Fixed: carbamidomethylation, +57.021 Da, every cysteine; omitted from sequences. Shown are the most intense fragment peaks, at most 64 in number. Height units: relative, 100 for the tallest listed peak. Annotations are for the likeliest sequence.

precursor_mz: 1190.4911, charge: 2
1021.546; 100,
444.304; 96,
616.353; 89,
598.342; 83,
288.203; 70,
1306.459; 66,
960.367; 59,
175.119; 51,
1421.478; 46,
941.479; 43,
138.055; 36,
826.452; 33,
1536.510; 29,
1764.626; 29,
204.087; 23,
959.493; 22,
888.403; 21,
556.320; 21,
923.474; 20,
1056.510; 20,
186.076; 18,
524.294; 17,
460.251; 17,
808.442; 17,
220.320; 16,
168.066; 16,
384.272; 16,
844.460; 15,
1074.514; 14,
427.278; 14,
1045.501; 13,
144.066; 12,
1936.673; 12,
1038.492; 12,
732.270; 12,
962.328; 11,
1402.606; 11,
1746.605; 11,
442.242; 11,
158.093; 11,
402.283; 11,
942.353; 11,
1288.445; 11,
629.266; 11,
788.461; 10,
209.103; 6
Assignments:
  175.12 y1
  288.20 y2
  444.30 y3
  616.35 y5
  844.46 y7
  959.49 y8
  1074.51 y9
  960.37 b9
  1306.46 b12
  1421.48 b13
  1536.51 b14
  1764.63 b16
  1936.67 b18
  158.09 y1-NH3
  427.28 y3-NH3
  598.34 y5-H2O
  826.45 y7-H2O
  941.48 y8-H2O
  1056.51 y9-H2O
  1402.61 y12-H2O
  942.35 b9-H2O
  1288.45 b12-H2O
  1746.61 b16-H2O
  442.24 int(GDRI)
Sequence: DTDQDGRGDACDDDIDGDRIR [0.90]
Molecular formula: C89H142N32O43S | Mass error: +2.0 ppm | Share of listed intensity explained: 66% | Bond coverage: 8 of 20 | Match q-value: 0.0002 | Taxon: Equus caballus | Neutral mass: 2378.968 Da

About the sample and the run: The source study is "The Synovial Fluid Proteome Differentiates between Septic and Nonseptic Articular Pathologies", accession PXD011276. The sample was taken from Equus caballus. Sample conditions: material: synovial fluid; health: osteochondrosis; extract: ProteoMiner low-abundance protein enrichment, on-bead tryptic digest. Protease for the digest: trypsin. Spectra from Q Exactive.